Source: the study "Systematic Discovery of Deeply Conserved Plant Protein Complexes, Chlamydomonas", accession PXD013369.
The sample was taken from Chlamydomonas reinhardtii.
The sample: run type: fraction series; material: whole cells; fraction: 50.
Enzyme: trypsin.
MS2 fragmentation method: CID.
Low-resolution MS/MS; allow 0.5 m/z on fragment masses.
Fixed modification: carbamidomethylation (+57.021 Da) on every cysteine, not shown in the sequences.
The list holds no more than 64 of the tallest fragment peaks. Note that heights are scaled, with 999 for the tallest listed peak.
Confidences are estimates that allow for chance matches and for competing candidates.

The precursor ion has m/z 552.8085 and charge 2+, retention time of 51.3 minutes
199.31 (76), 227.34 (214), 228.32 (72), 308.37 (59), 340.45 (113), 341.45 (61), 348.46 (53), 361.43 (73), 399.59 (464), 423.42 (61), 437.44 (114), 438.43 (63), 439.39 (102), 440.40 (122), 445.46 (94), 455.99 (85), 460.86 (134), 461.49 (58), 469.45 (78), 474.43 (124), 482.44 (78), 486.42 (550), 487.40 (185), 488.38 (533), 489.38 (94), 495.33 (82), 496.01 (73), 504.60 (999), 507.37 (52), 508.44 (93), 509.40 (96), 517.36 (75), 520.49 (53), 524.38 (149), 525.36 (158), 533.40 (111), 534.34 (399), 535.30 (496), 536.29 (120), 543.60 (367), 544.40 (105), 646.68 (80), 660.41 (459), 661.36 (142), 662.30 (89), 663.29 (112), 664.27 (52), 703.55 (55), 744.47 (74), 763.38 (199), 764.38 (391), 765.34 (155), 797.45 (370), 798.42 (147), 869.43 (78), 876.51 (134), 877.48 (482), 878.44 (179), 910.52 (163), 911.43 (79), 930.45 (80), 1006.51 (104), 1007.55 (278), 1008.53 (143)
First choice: PPLHWLWR - near certain
Modified residues: none
Precursor error: -0.4 ppm
Explained intensity: 38%
Bond coverage: 7 of 7
Protein: Pyruvate dehydrogenase E1 component subunit alpha (CHLRE_07g337650v5, A0A2K3DKC3)
Organism: Chlamydomonas reinhardtii
Cleavage: one end was not made by the enzyme
Peak identities:
199.31 76 unknown
227.34 214 unknown
228.32 72 unknown
308.37 59 b3+
340.45 113 unknown
341.45 61 unknown
348.46 53 unknown
361.43 73 y2+
399.59 464 y5++
423.42 61 unknown
437.44 114 unknown
438.43 63 unknown
439.39 102 unknown
440.40 122 unknown
445.46 94 b4+
455.99 85 y6++
460.86 134 unknown
461.49 58 unknown
469.45 78 unknown
474.43 124 y3+
482.44 78 unknown
486.42 550 unknown
487.40 185 unknown
488.38 533 unknown
489.38 94 unknown
495.33 82 unknown
496.01 73 unknown
504.60 999 y7++
507.37 52 unknown
508.44 93 unknown
509.40 96 unknown
517.36 75 unknown
520.49 53 unknown
524.38 149 unknown
525.36 158 unknown
533.40 111 unknown
534.34 399 unknown
535.30 496 unknown
536.29 120 unknown
543.60 367 precursor-H2O++
544.40 105 unknown
646.68 80 unknown
660.41 459 y4+
661.36 142 y4+ iso1
662.30 89 unknown
663.29 112 unknown
664.27 52 unknown
703.55 55 unknown
744.47 74 b6+
763.38 199 unknown
764.38 391 unknown
765.34 155 unknown
797.45 370 y5+
798.42 147 y5+ iso1
869.43 78 unknown
876.51 134 unknown
877.48 482 unknown
878.44 179 unknown
910.52 163 y6+
911.43 79 y6+ iso1
930.45 80 b7+
1006.51 104 unknown
1007.55 278 y7+
1008.53 143 y7+ iso1